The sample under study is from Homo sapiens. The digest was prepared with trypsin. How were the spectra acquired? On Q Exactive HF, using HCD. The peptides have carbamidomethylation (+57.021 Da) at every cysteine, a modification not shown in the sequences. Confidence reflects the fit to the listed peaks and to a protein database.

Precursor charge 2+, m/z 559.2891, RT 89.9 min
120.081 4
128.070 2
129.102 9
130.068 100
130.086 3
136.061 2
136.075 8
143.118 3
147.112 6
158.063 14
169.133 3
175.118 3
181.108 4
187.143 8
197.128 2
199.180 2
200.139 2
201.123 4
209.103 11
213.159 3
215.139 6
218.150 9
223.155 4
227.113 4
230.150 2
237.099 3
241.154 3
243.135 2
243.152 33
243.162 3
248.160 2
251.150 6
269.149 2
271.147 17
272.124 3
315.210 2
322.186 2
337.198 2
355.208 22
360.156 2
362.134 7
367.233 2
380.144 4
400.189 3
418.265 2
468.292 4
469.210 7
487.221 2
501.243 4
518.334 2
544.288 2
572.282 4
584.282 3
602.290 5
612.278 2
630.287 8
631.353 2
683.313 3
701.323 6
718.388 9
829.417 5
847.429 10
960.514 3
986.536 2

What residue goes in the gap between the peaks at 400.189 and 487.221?
The two peaks differ by 87.032; this matches serine (S), residue mass 87.032.

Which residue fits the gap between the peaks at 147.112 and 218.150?
Spacing 71.038 -> alanine (A), residue mass 71.037.

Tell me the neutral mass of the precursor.
It comes to 1116.564 Da, via (m/z − 1.00728) × 2.

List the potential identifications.
[Delta:H(2)C(2)]-MLESYLHAK 0.90

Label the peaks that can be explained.
129.102  y_1-H2O
130.068  a_1
130.086  y_1-NH3
136.075  immonium Y
147.112  y_1
158.063  b_1
181.108  internal-HA-CO
200.139  y_2-H2O
201.123  y_2-NH3
209.103  internal-HA
215.139  internal-LE-CO
218.150  y_2
223.155  internal-LH-CO
243.135  internal-LE
243.152  a_2
251.150  internal-LH
271.147  b_2
322.186  internal-LHA
337.198  y_3-H2O
355.208  y_3
362.134  internal-ESY-H2O
380.144  internal-ESY
400.189  b_3
468.292  y_4
469.210  b_4-H2O
487.221  b_4
501.243  internal-SYLH
631.353  y_5
718.388  y_6
829.417  y_7-H2O
847.429  y_7
960.514  y_8

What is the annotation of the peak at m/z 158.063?
The ion at m/z 158.063 is b_1, corresponding to the first residue (M), charge 1+.

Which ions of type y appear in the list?
y1, y2, y3, y4, y5, y6, y7 and y8.

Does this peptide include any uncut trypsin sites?
No missed cleavages.

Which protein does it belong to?
Histone-arginine methyltransferase CARM1 (CARM1, Q86X55), residues 268 to 276.